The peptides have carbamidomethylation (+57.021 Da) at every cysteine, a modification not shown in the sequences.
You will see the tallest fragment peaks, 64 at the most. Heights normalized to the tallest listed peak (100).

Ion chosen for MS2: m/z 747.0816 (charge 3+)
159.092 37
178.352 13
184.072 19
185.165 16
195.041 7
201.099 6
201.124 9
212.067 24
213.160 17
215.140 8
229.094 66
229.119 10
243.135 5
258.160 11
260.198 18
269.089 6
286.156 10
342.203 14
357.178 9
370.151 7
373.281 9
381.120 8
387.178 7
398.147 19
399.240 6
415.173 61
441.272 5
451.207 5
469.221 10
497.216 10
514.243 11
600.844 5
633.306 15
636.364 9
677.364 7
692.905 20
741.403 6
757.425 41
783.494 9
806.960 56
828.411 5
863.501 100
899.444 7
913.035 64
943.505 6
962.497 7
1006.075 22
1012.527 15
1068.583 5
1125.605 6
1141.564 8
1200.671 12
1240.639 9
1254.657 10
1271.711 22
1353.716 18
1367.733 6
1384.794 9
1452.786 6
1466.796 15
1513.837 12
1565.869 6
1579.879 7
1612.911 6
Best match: NNWVLVEIACTRPALELIK
Estimated probability: 0.99
Modifications: only the fixed ones; Chemical formula: C101H167N27O28S; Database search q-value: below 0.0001; Order taken from the database: C10-R12, P13-E16, I18-K19
Annotation:
159.09,immonium W
185.17,int. VL-CO
201.10,a2
201.12,int. VE-CO
212.07,b2-NH3
213.16,int. VL
215.14,int. EI-CO
229.09,b2
229.12,int. VE
243.14,int. EI
258.16,int. WV-CO
260.20,y2
286.16,int. WV
342.20,int. LVE
373.28,y3
387.18,a3
398.15,b3-NH3
399.24,int. WVL
415.17,b3
441.27,int. VLVE
497.22,b4-NH3
514.24,b4
600.84,y10++
636.36,y11++
692.91,y12++
741.40,prec-NH3+++
757.43,y13++
783.49,y7
806.96,y14++
863.50,y15++
913.04,y16++
1006.08,y17++
1200.67,y10
1271.71,y11
1384.79,y12
1513.84,y13
1612.91,y14

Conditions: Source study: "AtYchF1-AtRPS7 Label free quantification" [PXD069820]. Species of origin: Arabidopsis thaliana. Label-free proteomics of Arabidopsis seedlings overexpressing AtYchF1 or AtRPS7 in their respective knockdown mutant backgrounds. Lines expressing interaction-deficient mutant forms are included to assess the functional significance of the YchF1–RPS7 interaction, with Columbia wild type as a control. Conditions of this sample: material: whole seedlings; time: 11 days old. Digestion was done with trypsin. Note that the data were acquired on Orbitrap Fusion Lumos with HCD fragmentation.